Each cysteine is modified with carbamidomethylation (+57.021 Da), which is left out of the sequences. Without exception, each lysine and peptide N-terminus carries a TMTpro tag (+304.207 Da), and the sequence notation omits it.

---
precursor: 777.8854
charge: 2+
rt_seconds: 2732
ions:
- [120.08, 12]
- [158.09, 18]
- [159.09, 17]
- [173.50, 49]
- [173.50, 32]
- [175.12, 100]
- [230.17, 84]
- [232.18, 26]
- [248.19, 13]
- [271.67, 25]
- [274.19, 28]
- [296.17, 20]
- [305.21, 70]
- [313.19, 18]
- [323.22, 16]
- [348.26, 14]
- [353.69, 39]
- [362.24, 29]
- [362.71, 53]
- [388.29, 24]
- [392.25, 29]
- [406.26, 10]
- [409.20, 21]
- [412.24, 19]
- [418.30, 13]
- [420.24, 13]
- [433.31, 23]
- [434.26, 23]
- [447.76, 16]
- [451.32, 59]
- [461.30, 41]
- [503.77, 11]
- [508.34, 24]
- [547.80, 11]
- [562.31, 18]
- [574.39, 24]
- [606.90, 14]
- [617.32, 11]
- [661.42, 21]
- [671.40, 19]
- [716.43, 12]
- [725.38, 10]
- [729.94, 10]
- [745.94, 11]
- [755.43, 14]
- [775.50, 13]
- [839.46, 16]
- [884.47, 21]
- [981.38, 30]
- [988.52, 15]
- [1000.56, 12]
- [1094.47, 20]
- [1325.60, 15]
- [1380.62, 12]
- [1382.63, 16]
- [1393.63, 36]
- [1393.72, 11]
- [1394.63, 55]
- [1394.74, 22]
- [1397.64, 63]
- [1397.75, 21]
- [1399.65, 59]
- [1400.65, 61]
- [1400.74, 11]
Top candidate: GVISWGSGCGDR
Confidence: 0.90
Mods: only the fixed ones
Chemical formula: C59[13C]7H104N18[15N]2O21S
Calculated mass: 1553.7581 Da
Share of listed intensity explained: 23%
Backbone bonds with an ion: 5 of 11
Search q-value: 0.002
Protein match: Coagulation factor XII (F12, D3ZTE0)
Position in protein: 562-573
Precursor neutral mass: 1553.756 Da
Stretches of unproven order: W5-D11
Interpreted peaks:
y1-NH3: 158.09
imm. W: 159.09
y1: 175.12
tag ion: 305.21
b1: 362.24
a2: 433.31
b2: 461.30
b3: 574.39
b4: 661.42
y9: 981.38
y10: 1094.47

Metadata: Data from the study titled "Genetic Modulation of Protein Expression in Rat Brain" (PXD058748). The sample comes from Rattus norvegicus. enzyme=trypsin. Measured on Orbitrap Fusion (HCD).